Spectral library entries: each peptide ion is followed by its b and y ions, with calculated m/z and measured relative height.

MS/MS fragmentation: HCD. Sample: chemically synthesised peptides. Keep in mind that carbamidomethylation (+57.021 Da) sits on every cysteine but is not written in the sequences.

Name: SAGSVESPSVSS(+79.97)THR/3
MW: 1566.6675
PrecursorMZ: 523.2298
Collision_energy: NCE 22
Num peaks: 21
159.076 34 b2
175.119 2 y1
216.098 8 b3
303.130 6 b4
334.132 1 y5^2+
402.198 3 b5
475.708 15 y8^2+
519.224 20 y9^2+
531.241 2 b6
580.224 2 y4
583.746 18 y10^2+
633.280 21 y11^2+
667.256 8 y5
676.796 12 y12^2+
705.306 100 y13^2+
740.825 3 y14^2+
766.324 2 y6
802.358 1 b9
853.356 2 y7
950.409 11 y8
1037.441 3 y9

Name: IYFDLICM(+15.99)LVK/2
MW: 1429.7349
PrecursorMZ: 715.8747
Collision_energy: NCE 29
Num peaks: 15
147.113 27 y1
246.181 9 y2
277.155 92 b2
359.265 5 y3
424.223 5 b3
506.301 8 y4
539.250 25 b4
577.801 3 y9^2+
652.334 10 b5
666.331 58 y5
779.415 49 y6
892.499 31 y7
1007.526 60 y8
1154.595 100 y9
1317.658 15 y10

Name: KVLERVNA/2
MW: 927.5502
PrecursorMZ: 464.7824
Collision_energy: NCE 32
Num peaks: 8
204.098 1 y2
228.171 4 b2
420.259 1 b7^2+
459.267 6 y4
588.310 15 y5
626.398 1 b5
701.394 100 y6
800.462 59 y7

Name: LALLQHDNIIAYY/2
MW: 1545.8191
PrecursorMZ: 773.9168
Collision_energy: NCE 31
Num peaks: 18
182.081 28 y1
185.128 14 b2
298.213 10 b3
345.145 81 y2
411.297 3 b4
416.182 5 y3
453.246 26 b8^2+
509.788 30 b9^2+
529.266 1 y4
539.355 2 b5
566.330 5 b10^2+
601.848 3 b11^2+
676.414 9 b6
791.441 9 b7
905.484 59 b8
1018.568 100 b9
1131.652 34 b10
1202.689 52 b11

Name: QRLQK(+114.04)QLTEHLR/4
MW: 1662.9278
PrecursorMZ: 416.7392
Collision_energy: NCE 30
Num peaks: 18
143.087 2 b2^2+
175.119 31 y1
213.135 33 y3^2+
277.656 7 y4^2+
285.167 15 b2
288.203 44 y2
328.180 34 y5^2+
380.216 6 y8^3+
384.727 54 b5^2+
425.262 71 y3
448.757 12 b6^2+
512.630 5 y11^3+
526.310 71 b4
554.305 65 y4
569.820 11 y8^2+
655.352 100 y5
768.448 43 b5
896.495 11 y7